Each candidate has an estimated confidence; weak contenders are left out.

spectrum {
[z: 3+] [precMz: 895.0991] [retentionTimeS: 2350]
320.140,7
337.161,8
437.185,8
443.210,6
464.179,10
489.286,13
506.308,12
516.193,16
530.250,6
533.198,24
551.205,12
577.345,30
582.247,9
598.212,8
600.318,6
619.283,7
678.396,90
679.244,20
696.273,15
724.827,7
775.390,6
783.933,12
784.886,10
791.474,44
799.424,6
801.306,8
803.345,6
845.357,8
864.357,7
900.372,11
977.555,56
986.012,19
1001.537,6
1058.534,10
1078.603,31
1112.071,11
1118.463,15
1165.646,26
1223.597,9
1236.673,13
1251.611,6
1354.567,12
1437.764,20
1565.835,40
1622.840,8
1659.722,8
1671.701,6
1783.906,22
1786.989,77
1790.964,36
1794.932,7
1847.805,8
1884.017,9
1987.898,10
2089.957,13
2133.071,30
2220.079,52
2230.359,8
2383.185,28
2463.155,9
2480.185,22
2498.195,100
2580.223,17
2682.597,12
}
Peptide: NADYSYSVW(+31.99)KGGSASTWLTAFALR, likely
Neutral mass: 2682.275 Da
Fragment annotation: b4 at 464.179; y8++ at 489.286; y4 at 506.308; b5-H2O at 533.198; b5 at 551.205; y5 at 577.345; y6 at 678.396; b6-H2O at 696.273; y7 at 791.474; b7 at 801.306; b15++ at 803.345; b16-NH3++ at 845.357; b8 at 900.372; y8 at 977.555; y19-NH3++ at 1058.534; y9 at 1078.603; y10 at 1165.646; y11 at 1236.673; y14 at 1437.764; y15 at 1565.835; y16 at 1783.906; b18-H2O at 1987.898; y19 at 2133.071; y20 at 2220.079; y21 at 2383.185; y22-H2O at 2480.185; y22 at 2498.195

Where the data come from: This one is from Homo sapiens. Leaflet tissue homogenised in T-PER with protease inhibitors, acetone precipitation, urea, DTT/iodoacetamide, trypsin digestion, C18 ZipTip desalting; nanoUHPLC C18 (Bruker Fifteen column), timsTOF Pro DDA-PASEF, positive mode. The digesting enzyme was trypsin.